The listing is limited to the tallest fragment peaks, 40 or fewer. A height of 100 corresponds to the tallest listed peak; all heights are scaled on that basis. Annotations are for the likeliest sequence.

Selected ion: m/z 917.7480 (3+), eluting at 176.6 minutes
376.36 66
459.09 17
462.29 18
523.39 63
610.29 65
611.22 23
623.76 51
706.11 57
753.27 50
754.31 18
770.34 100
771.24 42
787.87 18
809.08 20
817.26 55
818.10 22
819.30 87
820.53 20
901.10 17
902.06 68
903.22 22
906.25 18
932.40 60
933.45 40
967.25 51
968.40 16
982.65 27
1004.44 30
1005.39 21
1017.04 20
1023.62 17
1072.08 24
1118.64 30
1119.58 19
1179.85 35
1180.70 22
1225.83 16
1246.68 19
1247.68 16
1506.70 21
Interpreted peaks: y1 (376.36) | y5²⁺ (459.09) | b3 (462.29) | y2 (523.39) | y3 (610.29) | y3 iso1 (611.22) | b9²⁺ (623.76) | b5 (706.11) | b11²⁺ or y10²⁺ (753.27) | y4 (770.34) | y4 iso1 (771.24) | y11²⁺ (817.26) | b6 (819.30) | b7 (932.40) | b7 iso1 (933.45) | y13²⁺ (967.25) | b15-H2O²⁺ (982.65) | y6 (1004.44) | y6 iso1 (1005.39) | y14²⁺ (1023.62) | b8 (1118.64) | b8 iso1 (1119.58) | y17²⁺ (1225.83) | y8 (1246.68) | y8 iso1 (1247.68)
Proposed peptides: {"(ac)-MQC(cam)DEIIWQC(cam)VNQSFC(cam)SFK(tmt)": 0.99}
Molecular formula: C116[13C]4H180N29[15N]O36S4
Monoisotopic mass: 2750.2164 Da
Precursor error: +2.1 ppm
Matched intensity: 74%
Bond coverage: 14 of 18
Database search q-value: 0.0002
From protein: Protein MAK16 homolog (PAPYR_2647, A0ABQ8URN0)
Protein positions: 1-19
Protein's organism: Paratrimastix pyriformis
Observed mass: 2750.222 Da

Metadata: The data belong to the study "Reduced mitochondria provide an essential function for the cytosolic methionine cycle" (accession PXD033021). organism=Paratrimastix pyriformis. Sample conditions: material: cells; tmt channels: differential centrifugation subcellular fractions (LOPIT). The digestion used trypsin. The mass spectrometer used was Orbitrap Fusion, with CID as the fragmentation method. Expect fragment mass errors of up to 0.5 m/z.